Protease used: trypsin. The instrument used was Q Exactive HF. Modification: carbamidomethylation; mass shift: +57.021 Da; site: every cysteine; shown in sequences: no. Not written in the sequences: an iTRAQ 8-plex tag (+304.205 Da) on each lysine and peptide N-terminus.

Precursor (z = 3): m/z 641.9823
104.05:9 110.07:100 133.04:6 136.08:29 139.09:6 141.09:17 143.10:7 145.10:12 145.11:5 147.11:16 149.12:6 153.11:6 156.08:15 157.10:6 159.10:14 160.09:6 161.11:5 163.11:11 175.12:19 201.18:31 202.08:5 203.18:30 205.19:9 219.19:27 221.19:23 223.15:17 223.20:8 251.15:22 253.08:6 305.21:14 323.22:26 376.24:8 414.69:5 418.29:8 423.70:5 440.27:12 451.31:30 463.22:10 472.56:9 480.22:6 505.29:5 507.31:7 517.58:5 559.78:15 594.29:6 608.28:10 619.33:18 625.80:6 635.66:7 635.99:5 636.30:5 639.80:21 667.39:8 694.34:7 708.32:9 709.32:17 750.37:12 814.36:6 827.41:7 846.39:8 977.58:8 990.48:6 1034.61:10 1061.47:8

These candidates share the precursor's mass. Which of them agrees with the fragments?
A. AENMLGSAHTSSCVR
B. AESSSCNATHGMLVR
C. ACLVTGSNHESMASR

The peptide is AENMLGSAHTSSCVR (A). Matches (b and y ions) = 10 for A, 3 for B and 2 for C.

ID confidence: secure, 99%
Identified fragments:
Imm-M 104.05
Imm-H 110.07
Imm-C(cam) 133.04
y1 175.12
b1 376.24
y7-H2O 2+ 414.69
y7 2+ 423.70
b2 505.29
y5 608.28
b3 619.33
precursor-H2O 3+ 635.99
precursor-NH3 3+ 636.30
y6 709.32
b4 750.37
y7 846.39
b7-NH3 990.48
y10 1061.47